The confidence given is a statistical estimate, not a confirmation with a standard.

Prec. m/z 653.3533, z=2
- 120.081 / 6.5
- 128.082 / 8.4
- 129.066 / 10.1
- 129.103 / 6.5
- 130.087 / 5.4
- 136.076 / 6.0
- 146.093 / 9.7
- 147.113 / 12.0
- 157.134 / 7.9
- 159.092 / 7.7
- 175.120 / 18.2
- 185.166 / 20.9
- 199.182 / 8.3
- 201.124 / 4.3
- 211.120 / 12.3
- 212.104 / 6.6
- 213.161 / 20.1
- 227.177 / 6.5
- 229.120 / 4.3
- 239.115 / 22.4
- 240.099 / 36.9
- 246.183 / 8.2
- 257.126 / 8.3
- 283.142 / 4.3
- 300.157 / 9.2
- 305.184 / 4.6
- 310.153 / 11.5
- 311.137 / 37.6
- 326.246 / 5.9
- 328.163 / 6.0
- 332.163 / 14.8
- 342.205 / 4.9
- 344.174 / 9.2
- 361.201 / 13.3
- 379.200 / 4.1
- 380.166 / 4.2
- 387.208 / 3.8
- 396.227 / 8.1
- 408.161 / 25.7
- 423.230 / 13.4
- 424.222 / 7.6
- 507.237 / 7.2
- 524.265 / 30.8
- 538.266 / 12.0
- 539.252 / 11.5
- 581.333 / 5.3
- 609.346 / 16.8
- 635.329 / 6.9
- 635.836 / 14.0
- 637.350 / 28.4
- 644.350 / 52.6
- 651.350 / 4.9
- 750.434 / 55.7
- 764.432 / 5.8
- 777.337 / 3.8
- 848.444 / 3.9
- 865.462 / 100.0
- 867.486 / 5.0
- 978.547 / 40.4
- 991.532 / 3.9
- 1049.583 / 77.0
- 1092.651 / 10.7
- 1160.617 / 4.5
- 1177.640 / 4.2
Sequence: QQAIDLLYWR (0.99)
Theoretical neutral mass: 1304.6877 Da; Precursor mass error: +3.3 ppm; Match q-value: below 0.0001; Source protein: Reticulon (RTN1, A0A6P9FED9); Residues: 588-597; Precursor neutral mass: 1304.692 Da
Peak annotations:
- 865.462: y6
- 1049.583: y8
- 750.434: y5
- 644.350: precursor-H2O++
- 978.547: y7
- 311.137: b3-NH3
- 240.099: b2-NH3
- 524.265: y3
- 637.350: y4
- 239.115: b2-H2O
- 175.120: y1
- 361.201: y2
- 538.266: b5-H2O
- 310.153: b3-H2O
- 539.252: b5-NH3
- 300.157: int AID
- 344.174: y2-NH3
- 257.126: b2
- 199.182: int LL-CO
- 159.092: Imm-W
- 424.222: b4-NH3
- 507.237: y3-NH3
- 227.177: int LL
- 328.163: b3
- 136.076: Imm-Y
- 764.432: b7-H2O
- 342.205: int IDL
- 651.350: b6-H2O
- 1160.617: y9-NH3
- 229.120: int ID
- 201.124: int ID-CO
- 1177.640: y9

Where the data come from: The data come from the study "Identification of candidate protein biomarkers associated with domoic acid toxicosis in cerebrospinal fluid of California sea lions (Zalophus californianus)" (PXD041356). Species sampled: Zalophus californianus. The sample: material: cerebrospinal fluid; setting: stranded animals in rehabilitation, collected post-mortem. The digestion used trypsin. Acquired on Orbitrap Fusion Lumos.